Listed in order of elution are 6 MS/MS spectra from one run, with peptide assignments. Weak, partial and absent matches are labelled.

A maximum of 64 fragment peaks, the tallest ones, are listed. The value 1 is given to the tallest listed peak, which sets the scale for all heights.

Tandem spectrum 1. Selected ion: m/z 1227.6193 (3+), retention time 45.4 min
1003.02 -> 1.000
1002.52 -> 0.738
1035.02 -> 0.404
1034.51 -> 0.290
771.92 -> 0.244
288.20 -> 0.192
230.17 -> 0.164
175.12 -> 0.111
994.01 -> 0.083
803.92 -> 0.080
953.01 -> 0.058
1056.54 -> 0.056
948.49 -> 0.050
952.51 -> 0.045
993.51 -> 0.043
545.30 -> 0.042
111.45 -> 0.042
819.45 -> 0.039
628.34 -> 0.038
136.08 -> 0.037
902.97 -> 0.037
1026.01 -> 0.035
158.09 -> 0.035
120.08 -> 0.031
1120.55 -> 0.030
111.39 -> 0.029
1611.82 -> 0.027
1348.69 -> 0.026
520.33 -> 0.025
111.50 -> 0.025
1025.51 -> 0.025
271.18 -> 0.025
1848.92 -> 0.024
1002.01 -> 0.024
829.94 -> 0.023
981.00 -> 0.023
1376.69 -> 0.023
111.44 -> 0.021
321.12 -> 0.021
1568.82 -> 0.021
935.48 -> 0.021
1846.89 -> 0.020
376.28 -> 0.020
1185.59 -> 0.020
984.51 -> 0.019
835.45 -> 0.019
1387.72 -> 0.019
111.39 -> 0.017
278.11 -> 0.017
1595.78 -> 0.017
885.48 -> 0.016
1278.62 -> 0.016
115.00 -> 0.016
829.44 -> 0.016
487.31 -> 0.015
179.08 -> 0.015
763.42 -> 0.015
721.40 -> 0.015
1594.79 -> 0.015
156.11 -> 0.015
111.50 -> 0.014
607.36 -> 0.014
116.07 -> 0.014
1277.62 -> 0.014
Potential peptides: {"(tmt)-DTGTYEDFVEGLRVFDK(tmt)EGNGTVM(ox)GAELR at M+1": "low, 60%"}
Peak identities:
y13-CH4SO^2	771.92
y2	288.20
intact tag	230.17
y1	175.12
y13^2	803.92
y16-CH4SO^2 iso1	953.01
y11-CH4SO	1056.54
y16-CH4SO^2	952.51
y5	545.30
y6-CH4SO	628.34
imm. Y	136.08
y1-NH3	158.09
imm. F	120.08
y11	1120.55
y2-NH3	271.18
y12-CH4SO	1185.59
y16^2	984.51
y9-CH4SO	885.48

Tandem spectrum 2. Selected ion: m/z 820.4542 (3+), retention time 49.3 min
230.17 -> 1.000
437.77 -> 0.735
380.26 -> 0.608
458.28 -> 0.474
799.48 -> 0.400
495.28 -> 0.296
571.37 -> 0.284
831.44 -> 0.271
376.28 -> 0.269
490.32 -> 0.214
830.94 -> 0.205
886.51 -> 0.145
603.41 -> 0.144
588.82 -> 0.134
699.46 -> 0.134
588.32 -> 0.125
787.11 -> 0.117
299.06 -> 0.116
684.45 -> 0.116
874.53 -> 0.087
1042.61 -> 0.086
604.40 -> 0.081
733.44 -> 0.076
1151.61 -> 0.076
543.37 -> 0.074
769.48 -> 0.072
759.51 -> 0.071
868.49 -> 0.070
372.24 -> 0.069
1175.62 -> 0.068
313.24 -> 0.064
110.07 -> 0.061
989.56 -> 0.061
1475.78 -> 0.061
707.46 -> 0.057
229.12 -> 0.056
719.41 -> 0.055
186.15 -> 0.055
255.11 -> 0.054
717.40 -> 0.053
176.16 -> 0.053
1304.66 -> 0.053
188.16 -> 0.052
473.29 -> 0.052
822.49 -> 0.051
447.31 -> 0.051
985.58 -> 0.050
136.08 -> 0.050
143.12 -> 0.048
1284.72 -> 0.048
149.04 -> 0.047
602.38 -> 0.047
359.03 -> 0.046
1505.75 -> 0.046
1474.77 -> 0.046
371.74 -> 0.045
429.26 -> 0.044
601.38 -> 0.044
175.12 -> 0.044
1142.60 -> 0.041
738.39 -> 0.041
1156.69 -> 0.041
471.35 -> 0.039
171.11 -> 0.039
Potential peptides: {"(tmt)-K(succ)ILDSVGIEADDDRLNK(tmt)": "fairly high, 90%"}
Molecular formula: C100[13C]8H181N25[15N]2O37; Explained intensity: 78%; Cleavages seen: 15 of 16
Peak identities:
intact tag	230.17
y5^2	437.77
y4^2	380.26
b1	458.28
b4	799.48
y6^2	495.28
b2	571.37
y13^2 iso1	831.44
y1	376.28
y2	490.32
y13^2	830.94
b5	886.51
y3	603.41
y8^2 iso1	588.82
y8^2	588.32
b3	684.45
y5	874.53
b7	1042.61
a2	543.37
y4	759.51
b5-H2O	868.49
y8	1175.62
y6	989.56
y11 iso1	1475.78
internal-LD	229.12
y9	1304.66
y2-NH3	473.29
b6	985.58
internal-GI-CO	143.12
b9	1284.72
y11	1474.77
y4-NH3^2	371.74
y5-NH3^2	429.26
internal-GI	171.11

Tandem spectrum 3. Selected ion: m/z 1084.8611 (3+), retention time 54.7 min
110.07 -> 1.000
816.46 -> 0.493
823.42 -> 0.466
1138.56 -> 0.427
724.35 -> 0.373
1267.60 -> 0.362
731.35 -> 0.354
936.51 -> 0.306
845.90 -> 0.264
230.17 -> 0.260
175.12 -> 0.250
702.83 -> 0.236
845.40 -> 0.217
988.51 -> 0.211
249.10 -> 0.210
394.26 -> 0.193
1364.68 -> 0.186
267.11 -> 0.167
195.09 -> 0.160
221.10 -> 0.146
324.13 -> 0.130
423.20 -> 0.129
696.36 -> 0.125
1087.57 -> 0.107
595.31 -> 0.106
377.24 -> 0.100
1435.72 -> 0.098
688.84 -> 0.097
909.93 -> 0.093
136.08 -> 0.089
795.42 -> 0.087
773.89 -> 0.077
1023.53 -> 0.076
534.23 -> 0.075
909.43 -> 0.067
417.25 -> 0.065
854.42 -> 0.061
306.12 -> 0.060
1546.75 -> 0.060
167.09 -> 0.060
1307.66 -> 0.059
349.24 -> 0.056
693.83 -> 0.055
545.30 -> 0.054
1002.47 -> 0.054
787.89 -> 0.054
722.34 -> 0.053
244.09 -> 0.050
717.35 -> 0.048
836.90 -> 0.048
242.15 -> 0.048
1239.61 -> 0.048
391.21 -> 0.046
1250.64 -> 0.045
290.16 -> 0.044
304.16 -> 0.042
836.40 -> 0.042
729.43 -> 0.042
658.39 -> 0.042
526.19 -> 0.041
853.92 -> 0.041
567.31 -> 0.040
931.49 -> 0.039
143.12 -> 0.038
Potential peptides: {"(tmt)-FW(diox)EVISDEHGIDQAGGYVGDSALQLER": "fairly high, 90%"}
Molecular formula: C140[13C]4H215N36[15N]O49; Explained intensity: 90%; Cleavages seen: 26 of 26
Peak identities:
imm. H	110.07
y7	816.46
b4	823.42
b7	1138.56
b3	724.35
b8	1267.60
b10^2	731.35
b5	936.51
b12^2 iso1	845.90
intact tag	230.17
y1	175.12
b9^2	702.83
b12^2	845.40
y9	988.51
internal-EH-H2O	249.10
y13	1364.68
internal-EH	267.11
internal-HG	195.09
internal-EHG	324.13
internal-HGID	423.20
a3	696.36
y10	1087.57
b2	595.31
b1	377.24
y14	1435.72
b13^2 iso1	909.93
imm. Y	136.08
a4	795.42
b6	1023.53
b13^2	909.43
y3	417.25
internal-EHG-H2O	306.12
y15-NH3	1546.75
internal-HG-CO	167.09
y12	1307.66
a1	349.24
b9-H2O^2	693.83
y4	545.30
b11^2	787.89
b10-H2O^2	722.34
internal-DQ	244.09
b12-H2O^2 iso1	836.90
internal-LQ	242.15
a8	1239.61
y11	1250.64
y2	304.16
b12-H2O^2	836.40
y6	729.43
y5	658.39
a2	567.31
y8	931.49

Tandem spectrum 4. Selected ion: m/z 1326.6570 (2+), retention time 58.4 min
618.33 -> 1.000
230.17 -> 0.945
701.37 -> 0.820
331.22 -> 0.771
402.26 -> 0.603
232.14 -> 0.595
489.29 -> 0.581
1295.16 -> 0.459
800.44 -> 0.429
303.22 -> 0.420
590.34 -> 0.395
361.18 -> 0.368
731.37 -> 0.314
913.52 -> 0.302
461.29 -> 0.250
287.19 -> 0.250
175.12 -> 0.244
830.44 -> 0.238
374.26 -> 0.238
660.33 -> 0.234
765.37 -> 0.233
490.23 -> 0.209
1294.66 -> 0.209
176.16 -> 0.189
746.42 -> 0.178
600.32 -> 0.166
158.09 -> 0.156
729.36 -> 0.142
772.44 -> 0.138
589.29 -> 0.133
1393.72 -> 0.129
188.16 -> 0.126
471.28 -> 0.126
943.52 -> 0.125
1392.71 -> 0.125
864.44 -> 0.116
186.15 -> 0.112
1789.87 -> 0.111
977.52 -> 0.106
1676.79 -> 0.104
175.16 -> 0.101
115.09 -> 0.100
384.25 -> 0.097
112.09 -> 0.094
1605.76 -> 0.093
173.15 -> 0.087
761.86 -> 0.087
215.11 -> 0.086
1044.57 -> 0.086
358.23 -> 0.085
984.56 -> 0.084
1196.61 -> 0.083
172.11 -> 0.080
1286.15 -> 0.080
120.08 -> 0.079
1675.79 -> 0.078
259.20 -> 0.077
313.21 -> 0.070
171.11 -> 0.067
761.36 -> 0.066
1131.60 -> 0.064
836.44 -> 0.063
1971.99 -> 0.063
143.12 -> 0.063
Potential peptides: {"(tmt)-TASEM(ox)VLAD(-h2o)DNFSTIVAAVEEGR": "low, 45%", "(tmt)-TASEM(ox)VLADD(-h2o)NFSTIVAAVEEGR": "low, 45%"}
The peaks do not settle the modification site.
Peak identities (first sequence):
b4	618.33
intact tag	230.17
b5-CH4SO	701.37
b1	331.22
b2	402.26
y2	232.14
b3	489.29
prec-CH4SO^2 iso1	1295.16
b6-CH4SO	800.44
a1	303.22
a4	590.34
y3	361.18
y7	731.37
b7-CH4SO	913.52
a3	461.29
y1	175.12
y8	830.44
a2	374.26
y6	660.33
b5	765.37
y4	490.23
prec-CH4SO^2	1294.66
b4-H2O	600.32
y1-NH3	158.09
y5	589.29
y13 iso1	1393.72
b3-H2O	471.28
y9	943.52
y13	1392.71
b6	864.44
b7	977.52
y16 iso1	1676.79
b2-H2O	384.25
imm. R-NH3	112.09
y2-NH3	215.11
y10	1044.57
b8-CH4SO	984.56
b10-CH4SO	1196.61
imm. F	120.08
y16	1675.79
internal-VA	171.11
y11	1131.60
a6	836.44
internal-VA-CO	143.12

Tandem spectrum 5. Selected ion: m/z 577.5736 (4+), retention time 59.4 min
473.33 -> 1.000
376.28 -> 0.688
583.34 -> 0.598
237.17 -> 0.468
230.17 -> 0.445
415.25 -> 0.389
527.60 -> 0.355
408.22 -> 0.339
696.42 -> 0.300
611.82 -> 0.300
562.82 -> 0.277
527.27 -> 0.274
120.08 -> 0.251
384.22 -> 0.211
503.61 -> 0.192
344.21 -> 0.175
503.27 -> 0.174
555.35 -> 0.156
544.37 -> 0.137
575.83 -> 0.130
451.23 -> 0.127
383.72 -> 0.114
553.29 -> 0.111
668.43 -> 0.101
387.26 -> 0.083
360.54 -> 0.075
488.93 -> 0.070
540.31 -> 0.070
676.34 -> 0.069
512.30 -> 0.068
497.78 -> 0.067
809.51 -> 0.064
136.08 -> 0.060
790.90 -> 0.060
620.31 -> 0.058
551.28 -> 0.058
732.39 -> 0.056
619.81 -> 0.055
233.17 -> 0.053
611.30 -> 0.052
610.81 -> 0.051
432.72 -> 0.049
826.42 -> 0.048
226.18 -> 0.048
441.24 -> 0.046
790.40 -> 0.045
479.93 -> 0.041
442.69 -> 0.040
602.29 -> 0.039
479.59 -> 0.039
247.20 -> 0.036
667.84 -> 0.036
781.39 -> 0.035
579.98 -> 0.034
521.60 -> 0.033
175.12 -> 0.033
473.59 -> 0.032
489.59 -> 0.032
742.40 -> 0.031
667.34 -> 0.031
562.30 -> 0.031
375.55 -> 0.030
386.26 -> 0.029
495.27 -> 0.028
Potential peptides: {"(tmt)-NAPAIIFIDELDAIAPK(tmt) + a calcium ion in place of two protons (+37.947 Da) (site open)": "fairly high, 90%"}
Peak identities:
y2	473.33
y1	376.28
b4	583.34
y2^2	237.17
intact tag	230.17
b2	415.25
b5	696.42
imm. F	120.08
b1	344.21
a4	555.35
y3	544.37
y8-H2O^2	553.29
a5	668.43
a2	387.26
b3	512.30
y7^2	497.78
b6	809.51
y9^2 iso1	620.31
y9^2	619.81
y9-H2O^2 iso1	611.30
y9-H2O^2	610.81
y6-NH3^2	432.72
y6^2	441.24
y10-NH3^2	667.84
y10-H2O^2	667.34
y8^2	562.30

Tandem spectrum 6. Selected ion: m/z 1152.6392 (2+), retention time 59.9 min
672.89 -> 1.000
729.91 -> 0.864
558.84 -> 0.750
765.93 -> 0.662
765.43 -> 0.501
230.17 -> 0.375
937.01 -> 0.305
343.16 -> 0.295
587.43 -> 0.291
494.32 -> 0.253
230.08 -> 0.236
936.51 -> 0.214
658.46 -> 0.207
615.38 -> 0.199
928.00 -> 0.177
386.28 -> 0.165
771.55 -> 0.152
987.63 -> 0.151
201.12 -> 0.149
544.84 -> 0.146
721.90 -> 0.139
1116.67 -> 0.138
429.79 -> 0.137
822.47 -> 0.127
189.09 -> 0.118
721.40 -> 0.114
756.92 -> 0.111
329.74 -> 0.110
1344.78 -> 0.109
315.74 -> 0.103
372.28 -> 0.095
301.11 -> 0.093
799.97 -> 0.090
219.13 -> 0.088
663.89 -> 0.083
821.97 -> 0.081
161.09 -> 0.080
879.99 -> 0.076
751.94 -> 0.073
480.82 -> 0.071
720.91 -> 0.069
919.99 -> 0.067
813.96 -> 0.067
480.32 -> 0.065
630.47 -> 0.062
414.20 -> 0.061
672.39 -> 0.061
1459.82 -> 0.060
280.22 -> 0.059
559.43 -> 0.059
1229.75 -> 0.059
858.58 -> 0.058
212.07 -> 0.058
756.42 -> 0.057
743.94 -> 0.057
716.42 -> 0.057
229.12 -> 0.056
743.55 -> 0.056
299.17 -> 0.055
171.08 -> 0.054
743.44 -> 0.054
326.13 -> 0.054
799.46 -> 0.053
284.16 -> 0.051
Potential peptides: {"(tmt)-K(tmt)AISEELDNALNDITSL": "high, 99%"}
Molecular formula: C94[13C]8H172N22[15N]2O35; Explained intensity: 71%; Cleavages seen: 13 of 16; Cleavage: one end was not made by the enzyme
Peak identities:
b8^2	672.89
b9^2	729.91
b10^2 iso1	765.93
b10^2	765.43
intact tag	230.17
b13^2 iso1	937.01
internal-LDN	343.16
b1	587.43
internal-DN	230.08
b13^2	936.51
b2	658.46
b13-NH3^2	928.00
b3	771.55
b5	987.63
y2-H2O	201.12
b9-NH3^2 iso1	721.90
b6	1116.67
b11^2 iso1	822.47
internal-TS	189.09
b9-NH3^2	721.40
b10-NH3^2	756.92
b8	1344.78
internal-DNA	301.11
y2	219.13
b8-H2O^2	663.89
b11^2	821.97
internal-TS-CO	161.09
b9-H2O^2	720.91
a2	630.47
internal-LDNA	414.20
a1	559.43
b7	1229.75
b4	858.58
b10-H2O^2	756.42
internal-LD	229.12
a3	743.55
internal-NAL	299.17
internal-TS-H2O	171.08

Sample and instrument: The sample analysed here came from Mus musculus. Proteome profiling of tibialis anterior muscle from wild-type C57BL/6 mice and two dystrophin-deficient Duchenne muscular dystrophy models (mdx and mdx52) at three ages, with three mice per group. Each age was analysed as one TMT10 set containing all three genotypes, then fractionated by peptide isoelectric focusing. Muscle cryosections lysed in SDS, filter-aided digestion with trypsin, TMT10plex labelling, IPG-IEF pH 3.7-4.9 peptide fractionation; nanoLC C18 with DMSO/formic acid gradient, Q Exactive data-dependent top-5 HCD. Conditions of this sample: strain: C57BL/6 background; material: tibialis anterior muscle; health: mixed: healthy and Duchenne muscular dystrophy models; time: 80 weeks of age; multiplexed genotypes: wild type, mdx, mdx52 (3 mice each); fraction: IEF fraction 15. Digested with trypsin. Mass spectrometer: Q Exactive. Fragmentation method: HCD.